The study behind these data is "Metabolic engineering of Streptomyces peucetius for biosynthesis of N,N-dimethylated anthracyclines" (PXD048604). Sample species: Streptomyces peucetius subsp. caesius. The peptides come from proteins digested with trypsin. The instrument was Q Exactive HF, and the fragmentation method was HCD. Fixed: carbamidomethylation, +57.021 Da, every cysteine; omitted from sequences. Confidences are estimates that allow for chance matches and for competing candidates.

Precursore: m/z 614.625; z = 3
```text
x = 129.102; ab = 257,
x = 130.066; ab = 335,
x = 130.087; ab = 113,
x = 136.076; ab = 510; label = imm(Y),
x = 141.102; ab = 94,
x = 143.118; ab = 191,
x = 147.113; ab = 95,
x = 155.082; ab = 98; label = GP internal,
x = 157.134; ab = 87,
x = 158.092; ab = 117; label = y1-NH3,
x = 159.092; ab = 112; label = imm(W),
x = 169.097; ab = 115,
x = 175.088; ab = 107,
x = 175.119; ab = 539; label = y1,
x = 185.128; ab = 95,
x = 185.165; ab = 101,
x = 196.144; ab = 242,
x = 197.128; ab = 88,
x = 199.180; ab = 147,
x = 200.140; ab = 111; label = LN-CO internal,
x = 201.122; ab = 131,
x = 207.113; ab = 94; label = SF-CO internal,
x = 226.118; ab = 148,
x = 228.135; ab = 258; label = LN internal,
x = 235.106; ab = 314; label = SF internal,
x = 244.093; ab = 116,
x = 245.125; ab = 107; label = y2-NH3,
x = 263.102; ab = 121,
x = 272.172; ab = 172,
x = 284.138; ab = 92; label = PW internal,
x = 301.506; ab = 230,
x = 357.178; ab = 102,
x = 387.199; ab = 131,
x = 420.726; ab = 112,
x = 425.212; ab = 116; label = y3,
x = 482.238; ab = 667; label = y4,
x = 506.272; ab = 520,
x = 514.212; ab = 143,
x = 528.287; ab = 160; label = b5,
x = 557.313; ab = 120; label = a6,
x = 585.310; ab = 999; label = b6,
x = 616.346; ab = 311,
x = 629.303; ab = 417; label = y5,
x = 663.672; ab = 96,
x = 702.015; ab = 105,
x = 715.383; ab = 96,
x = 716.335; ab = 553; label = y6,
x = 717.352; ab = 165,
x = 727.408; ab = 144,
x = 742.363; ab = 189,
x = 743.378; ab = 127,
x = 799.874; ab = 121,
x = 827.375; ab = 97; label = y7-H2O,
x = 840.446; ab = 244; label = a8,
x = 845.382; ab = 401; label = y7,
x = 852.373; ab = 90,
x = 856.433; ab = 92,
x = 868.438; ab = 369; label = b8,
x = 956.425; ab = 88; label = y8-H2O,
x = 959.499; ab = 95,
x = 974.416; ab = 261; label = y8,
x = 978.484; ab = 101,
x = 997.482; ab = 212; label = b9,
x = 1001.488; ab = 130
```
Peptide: RLNSGGPWEESFGYSR
Match probability: 99%
PTMs: none
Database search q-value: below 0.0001